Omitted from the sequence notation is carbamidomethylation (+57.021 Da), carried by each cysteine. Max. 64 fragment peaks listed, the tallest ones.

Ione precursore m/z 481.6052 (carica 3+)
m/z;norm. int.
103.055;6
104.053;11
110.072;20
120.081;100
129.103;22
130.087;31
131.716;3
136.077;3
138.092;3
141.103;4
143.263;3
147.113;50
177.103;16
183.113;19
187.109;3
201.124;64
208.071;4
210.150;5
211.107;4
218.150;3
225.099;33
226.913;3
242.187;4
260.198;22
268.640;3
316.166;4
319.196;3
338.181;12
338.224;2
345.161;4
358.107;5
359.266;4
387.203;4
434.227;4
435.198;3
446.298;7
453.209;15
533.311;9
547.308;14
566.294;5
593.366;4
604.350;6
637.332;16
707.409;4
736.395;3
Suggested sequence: DLSHIAVNFSVIK
Probability: 0.99
Modifications: none
Monoisotopic mass: 1441.7929 Da
Mass error: +0.6 ppm
Matched intensity: 75%
Backbone bonds with an ion: 9 of 12
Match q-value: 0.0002
Protein: Large ribosomal subunit protein uL6 alpha-beta domain-containing protein (SMACR_04274, A0A8S9A2S4)
Position in protein: 37-49
Organism: Sordaria macrospora
Neutral mass: 1441.794 Da
Order taken from the database: D1-H4
Identified fragments: 110.072: imm H | 120.081: imm F | 129.103: y1-18 | 130.087: y1-17 | 147.113: y1 | 187.109: int(SV) | 201.124: a2 | 211.107: b2-18 | 225.099: int(SH) | 242.187: y2-18 | 260.198: y2 | 338.181: int(LSH) | 359.266: y3 | 435.198: b4-18 | 446.298: y4 | 453.209: b4 | 566.294: b5 | 593.366: y5 | 637.332: b6 | 707.409: y6 | 736.395: b7

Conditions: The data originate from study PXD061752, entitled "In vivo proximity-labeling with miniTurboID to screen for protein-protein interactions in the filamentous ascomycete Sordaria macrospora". Sampled organism(s): Sordaria macrospora. Conditions of this sample: material: mycelium, biotin affinity-enriched proteins; medium: Biomalt maize medium. Proteins were proteolysed with trypsin. Measured on Q Exactive HF. Fragment peaks have been charge-reduced to 1+ wherever their charge could be determined.